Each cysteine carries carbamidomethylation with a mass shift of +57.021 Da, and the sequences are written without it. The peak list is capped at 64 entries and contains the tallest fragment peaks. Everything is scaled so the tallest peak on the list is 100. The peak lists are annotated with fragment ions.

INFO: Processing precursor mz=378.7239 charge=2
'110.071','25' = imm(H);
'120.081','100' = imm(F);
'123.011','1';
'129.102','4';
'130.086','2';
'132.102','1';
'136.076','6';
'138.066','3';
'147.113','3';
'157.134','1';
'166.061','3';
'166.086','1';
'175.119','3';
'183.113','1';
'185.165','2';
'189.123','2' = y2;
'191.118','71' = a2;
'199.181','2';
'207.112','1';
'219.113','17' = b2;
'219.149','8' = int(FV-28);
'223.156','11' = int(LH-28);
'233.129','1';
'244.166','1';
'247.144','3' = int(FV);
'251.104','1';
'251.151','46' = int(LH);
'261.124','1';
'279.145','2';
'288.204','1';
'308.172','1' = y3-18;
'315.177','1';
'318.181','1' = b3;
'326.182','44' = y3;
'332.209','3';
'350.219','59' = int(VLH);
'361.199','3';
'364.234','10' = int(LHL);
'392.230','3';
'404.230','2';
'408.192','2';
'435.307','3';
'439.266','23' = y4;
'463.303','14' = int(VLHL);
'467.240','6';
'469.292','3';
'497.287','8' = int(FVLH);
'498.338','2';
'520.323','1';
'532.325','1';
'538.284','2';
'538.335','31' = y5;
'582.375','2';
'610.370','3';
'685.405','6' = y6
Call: AFVLHLG (strong, 95%)
Formula: C37H57N9O8; Calculated monoisotopic mass: 755.4330 Da; Precursor mass error: +0.3 ppm; Matched intensity: 86%; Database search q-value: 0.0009; Neutral mass: 755.433 Da; Residues the ladder does not order: L6-G7

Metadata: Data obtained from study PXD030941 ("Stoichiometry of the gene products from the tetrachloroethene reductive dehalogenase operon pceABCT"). Enzyme used for proteolysis: trypsin. Spectra from Orbitrap Exploris 480.